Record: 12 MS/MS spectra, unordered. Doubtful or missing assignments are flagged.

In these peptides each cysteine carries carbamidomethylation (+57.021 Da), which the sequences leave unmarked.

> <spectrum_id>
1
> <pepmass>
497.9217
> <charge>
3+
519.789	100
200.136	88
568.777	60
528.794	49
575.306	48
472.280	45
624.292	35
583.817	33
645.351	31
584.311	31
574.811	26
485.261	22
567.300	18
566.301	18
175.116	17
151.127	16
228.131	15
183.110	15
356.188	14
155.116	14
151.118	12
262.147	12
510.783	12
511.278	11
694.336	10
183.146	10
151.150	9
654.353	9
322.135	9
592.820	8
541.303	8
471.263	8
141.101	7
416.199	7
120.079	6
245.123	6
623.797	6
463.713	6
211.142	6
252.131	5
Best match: NLQPLMRS[+79.9663]PISR
Probability: 0.99
Error: +0.3 ppm
Intensity explained: 58%
Measured neutral mass: 1490.743 Da
Order taken from the database: N1-L2, P4-L5, M6-S8, P9-I10
Fragment annotation:
- y9-H3PO4^2, 519.79
- a2, 200.14
- y9^2, 568.78
- y4, 472.28
- y10-NH3^2, 624.29
- y10-H3PO4^2, 583.82
- y10-H3PO4^2 M+1, 584.31
- y1, 175.12
- b2, 228.13
- b3, 356.19
- y2, 262.15
- int. PL-CO, 183.15
- y5-H3PO4, 541.30
- y8-H3PO4^2, 471.26
- y2-NH3, 245.12
- y10-H2O^2, 623.80
- y7^2, 463.71
- int. PL, 211.14

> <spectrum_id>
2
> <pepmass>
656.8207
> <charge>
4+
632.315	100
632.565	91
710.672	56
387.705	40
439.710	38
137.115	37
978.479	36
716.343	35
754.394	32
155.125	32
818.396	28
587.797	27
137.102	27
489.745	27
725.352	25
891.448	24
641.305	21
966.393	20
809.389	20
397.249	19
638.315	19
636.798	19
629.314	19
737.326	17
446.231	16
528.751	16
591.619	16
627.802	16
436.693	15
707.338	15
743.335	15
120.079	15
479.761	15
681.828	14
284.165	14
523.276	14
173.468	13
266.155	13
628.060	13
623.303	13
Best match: R[+10.0083]S[+79.9663]LR[+10.0083]GSDALSETSSVSHIEDLEK[+8.0142]
Probability: 0.60
Other possibilities: R[+10.0083]SLR[+10.0083]GS[+79.9663]DALSETSSVSHIEDLEK[+8.0142] 0.35
Positional isomers that this scan does not fully resolve.
Measured neutral mass: 2623.254 Da
Fragment annotation, taking the likeliest candidate:
- precursor-H3PO4^4, 632.32
- precursor-H3PO4^4 M+1, 632.57
- b7-H3PO4^2, 387.71
- y1-H2O, 137.12
- y8, 978.48
- y6, 754.39
- y1, 155.13
- b16-H3PO4^2, 818.40
- b11-H3PO4^2, 587.80
- y8^2, 489.75
- b14-H3PO4^2, 725.35
- y7, 891.45
- y5, 641.31
- y3, 397.25
- b12-H3PO4^2, 638.32
- b11^2, 636.80
- y7^2, 446.23
- b9^2, 528.75
- b7^2, 436.69
- b20^3, 743.34
- b9-H3PO4^2, 479.76
- b13-H3PO4^2, 681.83
- y2, 284.17
- b10-H3PO4^2, 523.28
- y2-H2O, 266.16
- y17^3, 623.30

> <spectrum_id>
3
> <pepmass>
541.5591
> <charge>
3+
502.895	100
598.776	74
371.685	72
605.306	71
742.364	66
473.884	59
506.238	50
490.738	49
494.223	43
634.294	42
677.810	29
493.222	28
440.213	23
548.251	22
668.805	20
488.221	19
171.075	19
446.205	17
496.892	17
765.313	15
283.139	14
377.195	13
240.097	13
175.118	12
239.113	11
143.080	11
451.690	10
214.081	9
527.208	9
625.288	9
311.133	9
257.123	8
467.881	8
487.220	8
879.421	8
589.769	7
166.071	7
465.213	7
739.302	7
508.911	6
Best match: S[+79.9663]TSATDTHHVEMAR
Probability: 0.80
Other possibilities: ST[+79.9663]SATDTHHVEMAR 0.10; STS[+79.9663]ATDTHHVEMAR 0.05
Positional isomers that this scan does not fully resolve.
Measured neutral mass: 1621.655 Da
Fragment annotation, taking the likeliest candidate:
- y10^2, 598.78
- y6^2, 371.69
- y5, 605.31
- y6, 742.36
- y4, 506.24
- y8^2, 490.74
- y11^2, 634.29
- y12^2, 677.81
- y7^2, 440.21
- y9^2, 548.25
- y12-H2O^2, 668.81
- y4-H2O, 488.22
- b2-H3PO4, 171.08
- y3, 377.20
- y1, 175.12
- int. TH, 239.11
- y11-H2O^2, 625.29
- y7, 879.42
- y10-H2O^2, 589.77

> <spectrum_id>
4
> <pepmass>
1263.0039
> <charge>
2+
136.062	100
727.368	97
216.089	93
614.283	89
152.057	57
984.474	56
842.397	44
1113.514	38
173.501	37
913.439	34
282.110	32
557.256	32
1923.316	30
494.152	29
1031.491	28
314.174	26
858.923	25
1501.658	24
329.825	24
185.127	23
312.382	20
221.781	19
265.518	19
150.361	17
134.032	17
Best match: unidentified
Measured neutral mass: 2523.993 Da

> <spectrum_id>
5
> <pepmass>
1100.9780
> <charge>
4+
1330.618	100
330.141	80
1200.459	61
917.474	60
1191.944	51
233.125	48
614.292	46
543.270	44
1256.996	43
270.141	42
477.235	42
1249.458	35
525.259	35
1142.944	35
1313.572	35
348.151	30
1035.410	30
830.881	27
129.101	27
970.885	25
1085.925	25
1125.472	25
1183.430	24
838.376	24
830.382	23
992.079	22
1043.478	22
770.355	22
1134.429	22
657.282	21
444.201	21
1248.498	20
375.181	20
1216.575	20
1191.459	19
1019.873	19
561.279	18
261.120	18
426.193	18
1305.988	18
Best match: unassigned
Measured neutral mass: 4399.883 Da

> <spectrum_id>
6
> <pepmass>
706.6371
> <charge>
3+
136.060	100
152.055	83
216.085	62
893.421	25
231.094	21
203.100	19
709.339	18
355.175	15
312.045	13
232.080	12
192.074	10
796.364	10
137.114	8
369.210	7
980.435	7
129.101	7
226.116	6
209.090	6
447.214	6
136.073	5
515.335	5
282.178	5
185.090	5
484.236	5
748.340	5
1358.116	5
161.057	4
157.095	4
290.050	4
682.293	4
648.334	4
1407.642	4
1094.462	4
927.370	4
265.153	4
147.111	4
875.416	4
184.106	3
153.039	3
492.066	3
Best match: TEMDK[+8.0142]S[+79.9663]PFNSPSPQDSPR[+10.0083]
Probability: 0.90
Other possibilities: TEMDK[+8.0142]SPFNS[+79.9663]PSPQDSPR[+10.0083] 0.10
Positional isomers that this scan does not fully resolve.
Error: +0.1 ppm
Intensity explained: 29%
Measured neutral mass: 2116.889 Da
Order taken from the database: T1-E2, M3-N9, P13-Q14, P17-R18
Fragment annotation, taking the likeliest candidate:
- y8, 893.42
- b2, 231.09
- a2, 203.10
- y6, 709.34
- y6^2, 355.18
- y7, 796.36
- y3, 369.21
- y9, 980.44
- y8^2, 447.21
- y2, 282.18
- y4, 484.24
- b6-H3PO4, 682.29
- y13-H3PO4, 1407.64
- y2-NH3, 265.15
- y8-H2O, 875.42

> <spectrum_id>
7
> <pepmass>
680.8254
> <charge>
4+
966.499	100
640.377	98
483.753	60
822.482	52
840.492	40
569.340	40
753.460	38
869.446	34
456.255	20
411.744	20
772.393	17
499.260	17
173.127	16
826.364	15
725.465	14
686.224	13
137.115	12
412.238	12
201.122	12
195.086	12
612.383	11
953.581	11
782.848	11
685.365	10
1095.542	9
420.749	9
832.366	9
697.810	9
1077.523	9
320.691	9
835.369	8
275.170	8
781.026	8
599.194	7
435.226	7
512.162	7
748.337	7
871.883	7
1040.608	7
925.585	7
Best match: RVAELALSLSSTS[+79.9663]DDEPPSSVSHGAK
Probability: 0.80
Other possibilities: RVAELALSLSS[+79.9663]TSDDEPPSSVSHGAK 0.10; RVAELALSLSST[+79.9663]SDDEPPSSVSHGAK 0.10
Positional isomers that this scan does not fully resolve.
Measured neutral mass: 2719.272 Da
Fragment annotation, taking the likeliest candidate:
- y10, 966.50
- b6, 640.38
- y10^2, 483.75
- b8-H2O, 822.48
- b8, 840.49
- b5, 569.34
- b7, 753.46
- y9, 869.45
- b4, 456.26
- b8-H2O^2, 411.74
- y8, 772.39
- y5, 499.26
- a7, 725.47
- b8-H2O^2 M+1, 412.24
- y2-NH3, 201.12
- int. HG, 195.09
- a6, 612.38
- b9, 953.58
- y7, 685.37
- y11, 1095.54
- b8^2, 420.75
- y14-H3PO4^2, 697.81
- y11-H2O, 1077.52
- b6^2, 320.69
- y17-H3PO4^2, 835.37
- y3, 275.17
- y9^2, 435.23
- y15-H3PO4^2, 748.34
- b10, 1040.61
- a9, 925.59

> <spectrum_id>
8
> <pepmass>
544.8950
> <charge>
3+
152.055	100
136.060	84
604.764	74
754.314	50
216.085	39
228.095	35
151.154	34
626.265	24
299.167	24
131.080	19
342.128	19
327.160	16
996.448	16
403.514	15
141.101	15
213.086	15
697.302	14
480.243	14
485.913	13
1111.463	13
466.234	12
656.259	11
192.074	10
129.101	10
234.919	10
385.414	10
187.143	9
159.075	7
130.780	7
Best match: SAS[+79.9663]VPDELGACGHSR[+10.0083]
Probability: 0.75
Other possibilities: S[+79.9663]ASVPDELGACGHSR[+10.0083] 0.20
Positional isomers that this scan does not fully resolve.
Measured neutral mass: 1631.663 Da
Fragment annotation, taking the likeliest candidate:
- y11^2, 604.76
- y7, 754.31
- b3-H3PO4, 228.10
- y5, 626.27
- a2, 131.08
- int. PDE, 342.13
- b4-H3PO4, 327.16
- y9, 996.45
- y6, 697.30
- y10, 1111.46
- y4, 466.23
- b2, 159.08

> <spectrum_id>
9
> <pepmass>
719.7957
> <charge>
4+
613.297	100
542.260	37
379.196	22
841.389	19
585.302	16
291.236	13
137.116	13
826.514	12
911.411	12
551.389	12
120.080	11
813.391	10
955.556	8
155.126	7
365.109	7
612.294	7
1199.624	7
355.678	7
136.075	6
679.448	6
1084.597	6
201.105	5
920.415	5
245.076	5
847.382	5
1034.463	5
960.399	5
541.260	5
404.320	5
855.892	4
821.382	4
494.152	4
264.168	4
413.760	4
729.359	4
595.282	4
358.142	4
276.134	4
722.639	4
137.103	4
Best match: R[+10.0083]PDYAPMES[+79.9663]S[+79.9663]DEEDEEFQFIK[+8.0142]K[+8.0142]
Probability: 0.99
Error: -0.4 ppm
Intensity explained: 83%
Measured neutral mass: 2875.154 Da
Order taken from the database: R1-P2, E8-D11
Fragment annotation:
- b5, 613.30
- b4, 542.26
- b3, 379.20
- b7, 841.39
- a5, 585.30
- y2, 291.24
- y1-H2O, 137.12
- y6, 826.51
- y4, 551.39
- Imm-F, 120.08
- a7, 813.39
- y7, 955.56
- y1, 155.13
- y9, 1199.62
- b6^2, 355.68
- Imm-Y, 136.08
- y5, 679.45
- y8, 1084.60
- int. DE, 245.08
- y3, 404.32
- y13-H3PO4^2, 821.38
- b2, 264.17
- y6^2, 413.76
- y11^2, 729.36
- b5-H2O, 595.28
- int. PME, 358.14
- int. FQ, 276.13

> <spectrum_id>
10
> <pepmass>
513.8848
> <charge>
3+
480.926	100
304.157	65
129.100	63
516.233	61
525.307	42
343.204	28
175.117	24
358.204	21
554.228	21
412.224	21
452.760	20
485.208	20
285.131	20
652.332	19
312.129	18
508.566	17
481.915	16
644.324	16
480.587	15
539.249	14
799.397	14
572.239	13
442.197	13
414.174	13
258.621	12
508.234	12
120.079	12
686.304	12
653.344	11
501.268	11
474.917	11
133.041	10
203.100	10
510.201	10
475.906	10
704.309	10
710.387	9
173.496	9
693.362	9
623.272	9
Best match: HFEASCGQLS[+79.9663]PAR
Probability: 0.99
Error: -0.8 ppm
Intensity explained: 29%
Measured neutral mass: 1538.633 Da
Order taken from the database: H1-F2, C6-L9, P11-A12
Fragment annotation:
- y5-H3PO4, 525.31
- y3, 343.20
- y1, 175.12
- b5-H2O, 554.23
- y4-H3PO4, 412.22
- b4, 485.21
- b2, 285.13
- b5, 572.24
- b3, 414.17
- Imm-F, 120.08
- Imm-C(cam), 133.04
- y4, 510.20
- y7-H3PO4, 710.39

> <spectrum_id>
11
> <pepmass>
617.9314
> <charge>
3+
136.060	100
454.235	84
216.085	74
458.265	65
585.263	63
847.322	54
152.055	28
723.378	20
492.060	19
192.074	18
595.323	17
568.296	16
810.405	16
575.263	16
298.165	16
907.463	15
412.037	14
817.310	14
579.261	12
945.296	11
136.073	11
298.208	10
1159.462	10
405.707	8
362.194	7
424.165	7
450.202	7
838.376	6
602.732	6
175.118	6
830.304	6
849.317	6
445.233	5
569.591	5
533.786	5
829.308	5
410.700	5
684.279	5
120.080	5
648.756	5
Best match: not identified
Measured neutral mass: 1850.772 Da

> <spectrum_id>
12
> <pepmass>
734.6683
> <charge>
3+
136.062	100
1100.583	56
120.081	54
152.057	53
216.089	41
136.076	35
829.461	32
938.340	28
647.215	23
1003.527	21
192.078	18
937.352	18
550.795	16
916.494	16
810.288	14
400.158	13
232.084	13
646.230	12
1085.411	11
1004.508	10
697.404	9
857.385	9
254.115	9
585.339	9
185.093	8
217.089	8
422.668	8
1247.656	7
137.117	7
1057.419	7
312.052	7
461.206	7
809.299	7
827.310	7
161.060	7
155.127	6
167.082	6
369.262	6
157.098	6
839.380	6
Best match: QR[+10.0083]S[+79.9663]SDYQFPSSPFTDTLK[+8.0142]
Probability: 0.60
Other possibilities: QR[+10.0083]SS[+79.9663]DYQFPSSPFTDTLK[+8.0142] 0.40
Positional isomers that this scan does not fully resolve.
Measured neutral mass: 2200.983 Da
Fragment annotation, taking the likeliest candidate:
- y10, 1100.58
- Imm-F, 120.08
- Imm-Y, 136.08
- y7, 829.46
- b7-NH3, 938.34
- b5-NH3, 647.22
- y9, 1003.53
- b7-H2O, 937.35
- y10^2, 550.80
- y8, 916.49
- b5-H2O, 646.23
- b8-NH3, 1085.41
- b7-H3PO4, 857.39
- y5, 585.34
- int. PS, 185.09
- y11, 1247.66
- y1-H2O, 137.12
- int. PFTD, 461.21
- b6-H2O, 809.30
- b6, 827.31
- y1, 155.13
- int. PS-H2O, 167.08
- y3, 369.26
- int. PS-CO, 157.10

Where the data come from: The sample analysed here came from Homo sapiens. The peptides were measured on Orbitrap Fusion.